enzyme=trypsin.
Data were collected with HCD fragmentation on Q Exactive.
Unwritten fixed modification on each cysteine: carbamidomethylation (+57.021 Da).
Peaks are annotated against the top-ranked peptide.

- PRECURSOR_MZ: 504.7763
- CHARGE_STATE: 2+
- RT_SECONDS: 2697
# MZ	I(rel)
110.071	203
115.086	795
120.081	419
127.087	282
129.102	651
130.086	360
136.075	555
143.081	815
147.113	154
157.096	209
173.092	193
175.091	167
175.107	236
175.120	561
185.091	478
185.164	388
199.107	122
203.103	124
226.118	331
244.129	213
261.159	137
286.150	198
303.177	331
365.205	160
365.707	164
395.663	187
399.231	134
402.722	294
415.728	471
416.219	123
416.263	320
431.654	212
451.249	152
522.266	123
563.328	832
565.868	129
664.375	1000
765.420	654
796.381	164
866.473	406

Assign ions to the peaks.
175.120 -> y1 +R; 303.177 -> y2 +Q; 416.263 -> y3 +L; 563.328 -> y4 +F; 664.375 -> y5 +T; 765.420 -> y6 +T; 866.473 -> y7 +T; 143.081 -> b2 +AA; 244.129 -> b3 +T; 286.150 -> y2-17; 399.231 -> y3-17; 226.118 -> b3-18; 115.086 -> a2; 173.092 -> int. AT; 175.107 -> int. TT-28; 185.091 -> int. TT-18; 203.103 -> int. TT; 261.159 -> int. FL; 120.081 -> immonium F

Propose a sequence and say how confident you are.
{"AATTTFLQR": "99%"}